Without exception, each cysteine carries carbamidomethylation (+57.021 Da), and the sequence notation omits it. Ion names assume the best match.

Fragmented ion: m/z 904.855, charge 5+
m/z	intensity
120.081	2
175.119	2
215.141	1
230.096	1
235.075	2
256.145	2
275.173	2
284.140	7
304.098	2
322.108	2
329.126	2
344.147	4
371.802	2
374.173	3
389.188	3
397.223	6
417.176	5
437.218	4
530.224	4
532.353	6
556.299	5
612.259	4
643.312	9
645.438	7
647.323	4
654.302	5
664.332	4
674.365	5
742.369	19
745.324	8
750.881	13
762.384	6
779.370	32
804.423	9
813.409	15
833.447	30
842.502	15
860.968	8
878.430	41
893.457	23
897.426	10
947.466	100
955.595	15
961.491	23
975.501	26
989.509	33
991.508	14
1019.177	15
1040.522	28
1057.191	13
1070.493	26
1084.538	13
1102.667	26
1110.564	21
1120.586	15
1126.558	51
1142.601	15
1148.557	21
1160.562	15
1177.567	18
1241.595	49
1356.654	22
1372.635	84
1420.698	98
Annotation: 275.17 y2 +QK, 833.45 y7, 1148.56 y10 +DAE, 643.31 y11++ +H, 1356.65 y12 +A, 1177.57 y20++, 1420.70 y24++, 947.47 y24+++, 530.22 b4, 742.37 b6 +VI, 813.41 b7 +A, 1070.49 b9 +PC, 329.13 APC internal, 344.15 VDE internal, 374.17 PEF internal, 397.22 PWI internal, 654.30 PCPWI internal, 120.08 F immonium
First choice: WVDEVIAPCPWILTPEFIEEHKIDFVAHDAEPYQAVQK
Assignment confidence: 90%
Molecular formula: C211H307N49O60S
Calculated monoisotopic mass: 4519.2199 Da
Intensity explained: 36%
Bonds covered: 11 of 37
Neutral mass: 4519.239 Da

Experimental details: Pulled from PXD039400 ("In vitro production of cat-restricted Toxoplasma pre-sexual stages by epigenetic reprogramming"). Species in the dataset: Homo sapiens and Toxoplasma gondii RH. Recorded for this sample: strain: RH AP2XII-1 mAID / AP2XI-2 mAID; material: infected human foreskin fibroblast cells; genotype: AP2XII-1 and AP2XI-2 conditional double knockdown (auxin-inducible degron); treatment: indole-3-acetic acid (AP2 depletion); time: 48 h; medium: DMEM with 10% fetal bovine serum. Peptides were produced with trypsin as the protease. Instrument | Q Exactive HF.